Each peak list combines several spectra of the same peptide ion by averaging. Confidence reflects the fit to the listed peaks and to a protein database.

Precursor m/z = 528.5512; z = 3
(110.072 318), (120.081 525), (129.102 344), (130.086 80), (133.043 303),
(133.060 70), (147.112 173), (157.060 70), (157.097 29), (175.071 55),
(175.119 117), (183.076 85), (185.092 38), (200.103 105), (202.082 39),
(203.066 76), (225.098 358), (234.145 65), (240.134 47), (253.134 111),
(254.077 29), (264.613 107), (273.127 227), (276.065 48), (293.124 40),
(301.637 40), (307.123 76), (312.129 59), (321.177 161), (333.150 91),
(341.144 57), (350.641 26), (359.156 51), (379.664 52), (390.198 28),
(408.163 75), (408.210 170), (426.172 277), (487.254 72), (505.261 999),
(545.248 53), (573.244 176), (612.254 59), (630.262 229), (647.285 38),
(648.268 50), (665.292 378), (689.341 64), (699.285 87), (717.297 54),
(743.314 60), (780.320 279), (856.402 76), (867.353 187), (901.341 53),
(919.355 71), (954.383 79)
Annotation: 147.112 y1 +K; 234.145 y2 +S; 321.177 y3 +S; 408.210 y4 +S; 505.261 y5 +P; 253.134 y5^2; 665.292 y6 +C[Carbamidomethyl]; 333.150 y6^2; 780.320 y7 +D; 867.353 y8 +S; 954.383 y9 +S; 225.098 b2 +SH; 312.129 b3 +S; 426.172 b4 +N; 573.244 b5 +F; 630.262 b6 +G; 717.297 b7 +S; 359.156 b7^2; 919.355 b9 +SD; 129.102 y1-H2O; 130.086 y1-NH3; 390.198 y4-H2O; 487.254 y5-H2O; 647.285 y6-H2O; 648.268 y6-NH3; 408.163 b4-H2O; 612.254 b6-H2O; 307.123 b6-NH3^2; 699.285 b7-H2O; 350.641 b7-NH3^2; 901.341 b9-H2O; 545.248 a5; 157.060 int. SS-H2O; 157.097 int. PS-CO; 175.071 int. SS; 185.092 int. PS; 202.082 int. SN; 203.066 int. SD; 276.065 int. DC[Carbamidomethyl]; 110.072 imm. H; 120.081 imm. F; 133.043 imm. C(cam)
Possible identities:
1. SHSNFGSSDC[Carbamidomethyl]PSSSK, 99%
Modifications: carbamidomethylation on C10
Chemical formula: C62H94N20O27S
Theoretical neutral mass: 1582.6318 Da
Intensity explained: 85%
Species: Escherichia coli
Stretches of unproven order: S1-H2

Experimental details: The sample was obtained from Escherichia coli. Note that fragmentation was by HCD.